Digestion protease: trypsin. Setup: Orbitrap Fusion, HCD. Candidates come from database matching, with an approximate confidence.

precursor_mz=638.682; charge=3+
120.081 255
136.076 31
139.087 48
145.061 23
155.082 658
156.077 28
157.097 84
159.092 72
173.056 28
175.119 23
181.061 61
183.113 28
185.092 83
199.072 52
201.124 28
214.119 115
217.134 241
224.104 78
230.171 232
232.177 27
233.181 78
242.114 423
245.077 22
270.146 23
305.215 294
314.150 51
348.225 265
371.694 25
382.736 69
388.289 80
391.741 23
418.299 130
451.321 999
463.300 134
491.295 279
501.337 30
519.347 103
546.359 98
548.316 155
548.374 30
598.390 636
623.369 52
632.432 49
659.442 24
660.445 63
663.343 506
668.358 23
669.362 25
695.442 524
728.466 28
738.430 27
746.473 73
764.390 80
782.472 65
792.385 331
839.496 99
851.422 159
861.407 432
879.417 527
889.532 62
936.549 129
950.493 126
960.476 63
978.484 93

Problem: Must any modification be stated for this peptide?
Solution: Yes: a TMTpro tag on the N-terminus and a TMTpro tag on K12.

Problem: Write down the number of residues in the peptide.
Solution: Peptide length = 12 residues.

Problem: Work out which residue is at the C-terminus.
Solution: Lysine, symbol K.

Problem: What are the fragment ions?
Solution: [(120.081, "F immonium"), (145.061, "internal-GS"), (155.082, "internal-PG"), (157.097, "internal-SP-CO"), (159.092, "W immonium"), (173.056, "internal-GD"), (185.092, "internal-SP"), (224.104, "internal-PGS-H2O"), (242.114, "internal-PGS"), (245.077, "internal-DE"), (305.215, "tag ion"), (348.225, "y3++"), (382.736, "y4-H2O++"), (391.741, "y4++"), (451.321, "y1"), (463.300, "a1"), (491.295, "b1"), (548.316, "b2"), (598.390, "y2"), (663.343, "b3"), (695.442, "y3"), (764.390, "a4"), (782.472, "y4"), (792.385, "b4"), (839.496, "y5"), (851.422, "a5"), (861.407, "b5-H2O"), (879.417, "b5"), (936.549, "y6"), (950.493, "a6"), (960.476, "b6-H2O"), (978.484, "b6")]

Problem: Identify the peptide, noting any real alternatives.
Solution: {"[+304.2071]-WGDESVPGSPFK[+304.2071]": "99%"}

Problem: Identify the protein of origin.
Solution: Filamin-C (Flnc, D3ZHA0), residues 2711 to 2722 (shared; other genes: 1).

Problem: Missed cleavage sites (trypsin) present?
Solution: No missed cleavages.

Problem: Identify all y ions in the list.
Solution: y1, y2, y3, y4, y5 and y6.

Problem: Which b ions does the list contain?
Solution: b1, b2, b3, b4, b5 and b6.